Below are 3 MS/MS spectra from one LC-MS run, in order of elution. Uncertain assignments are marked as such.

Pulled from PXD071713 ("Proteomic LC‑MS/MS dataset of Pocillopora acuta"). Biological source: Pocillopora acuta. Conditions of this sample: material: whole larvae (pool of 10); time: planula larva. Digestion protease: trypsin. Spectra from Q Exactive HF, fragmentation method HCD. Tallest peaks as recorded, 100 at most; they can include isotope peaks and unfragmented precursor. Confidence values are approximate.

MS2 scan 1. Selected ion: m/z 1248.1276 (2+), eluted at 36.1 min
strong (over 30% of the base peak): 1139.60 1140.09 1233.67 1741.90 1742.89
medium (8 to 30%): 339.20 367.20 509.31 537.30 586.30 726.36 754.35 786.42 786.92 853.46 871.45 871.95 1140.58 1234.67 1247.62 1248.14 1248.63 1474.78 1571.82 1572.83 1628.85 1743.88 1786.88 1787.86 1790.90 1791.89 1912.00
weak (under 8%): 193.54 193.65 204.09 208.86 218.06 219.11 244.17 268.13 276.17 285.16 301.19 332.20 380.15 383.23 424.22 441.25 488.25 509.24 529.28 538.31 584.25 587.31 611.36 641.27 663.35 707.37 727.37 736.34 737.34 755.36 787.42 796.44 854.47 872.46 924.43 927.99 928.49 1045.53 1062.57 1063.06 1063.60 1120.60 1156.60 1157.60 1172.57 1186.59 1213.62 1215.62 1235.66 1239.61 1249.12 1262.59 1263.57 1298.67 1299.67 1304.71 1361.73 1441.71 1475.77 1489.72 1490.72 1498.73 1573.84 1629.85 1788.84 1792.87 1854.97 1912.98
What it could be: unknown

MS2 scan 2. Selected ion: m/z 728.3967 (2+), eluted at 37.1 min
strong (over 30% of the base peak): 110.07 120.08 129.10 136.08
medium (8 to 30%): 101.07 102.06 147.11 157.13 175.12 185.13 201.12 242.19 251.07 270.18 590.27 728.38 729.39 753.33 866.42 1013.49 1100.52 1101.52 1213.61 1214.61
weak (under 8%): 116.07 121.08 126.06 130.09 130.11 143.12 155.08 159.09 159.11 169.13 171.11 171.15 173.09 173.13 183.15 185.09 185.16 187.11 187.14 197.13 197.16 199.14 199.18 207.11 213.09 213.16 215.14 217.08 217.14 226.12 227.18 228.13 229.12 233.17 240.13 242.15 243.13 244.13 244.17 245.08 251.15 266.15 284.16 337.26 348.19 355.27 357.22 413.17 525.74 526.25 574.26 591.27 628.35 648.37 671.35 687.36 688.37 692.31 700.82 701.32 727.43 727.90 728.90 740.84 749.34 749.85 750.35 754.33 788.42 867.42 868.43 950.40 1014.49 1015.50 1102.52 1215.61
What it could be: {"LKLSFLYPASCGR selected as M+1": "very likely"}
Peak annotations: Imm-F (120.08), Imm-F 13C (121.08), Imm-Y (136.08), y1 (175.12), b2 (242.19), b3-18 (337.26), internal LSF (348.19), b3 (355.27), y6 (590.27), y6 13C (591.27), y12^2 (671.35), y7 (753.33), y7 13C (754.33), y8 (866.42), y8 13C (867.42), y8 13C2 (868.43), y9 (1013.49), y9 13C (1014.49), y9 13C2 (1015.50), y10 (1100.52), y10 13C (1101.52), y10 13C2 (1102.52), y11 (1213.61), y11 13C (1214.61), y11 13C2 (1215.61)

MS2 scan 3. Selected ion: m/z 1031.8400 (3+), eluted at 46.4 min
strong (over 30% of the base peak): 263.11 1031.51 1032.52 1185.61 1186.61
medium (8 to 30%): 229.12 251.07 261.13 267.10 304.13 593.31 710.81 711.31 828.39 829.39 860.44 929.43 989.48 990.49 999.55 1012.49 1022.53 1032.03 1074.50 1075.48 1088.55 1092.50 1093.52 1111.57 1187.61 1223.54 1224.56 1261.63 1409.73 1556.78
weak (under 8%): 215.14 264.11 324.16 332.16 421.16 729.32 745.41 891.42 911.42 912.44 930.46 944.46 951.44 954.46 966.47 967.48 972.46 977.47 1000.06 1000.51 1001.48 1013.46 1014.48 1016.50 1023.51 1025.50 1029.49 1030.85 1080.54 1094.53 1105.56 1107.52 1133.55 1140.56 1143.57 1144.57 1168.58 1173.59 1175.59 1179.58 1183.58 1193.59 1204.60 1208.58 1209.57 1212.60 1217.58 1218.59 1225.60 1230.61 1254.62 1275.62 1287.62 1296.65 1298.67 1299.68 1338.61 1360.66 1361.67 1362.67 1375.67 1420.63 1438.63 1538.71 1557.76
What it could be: {"SHIEDFVTYMNTVEEIPVEDDQIITR": "very likely"}
Modified residues: none; Backbone bonds with an ion: 13 of 25
Peak annotations: y10^2 (593.31), b12-18^2 (710.81), b12-18^2 13C (711.31), b6 (729.32), y6 (745.41), b7 (828.39), b7 13C (829.39), y7 (860.44), b8-18 (911.42), b8 (929.43), y8-17 (972.46), y8 (989.48), y8 13C (990.49), y17^2 (1001.48), b9-18 (1074.50), y9 (1088.55), b9 (1092.50), y19^2 (1133.55), y10-17 (1168.58), y10 (1185.61), y10 13C (1186.61), y10 13C2 (1187.61), b10 (1223.54), y11 (1298.67), y11 13C (1299.68), y12-18 (1409.73), b12-18 (1420.63), b12 (1438.63), y13 (1556.78)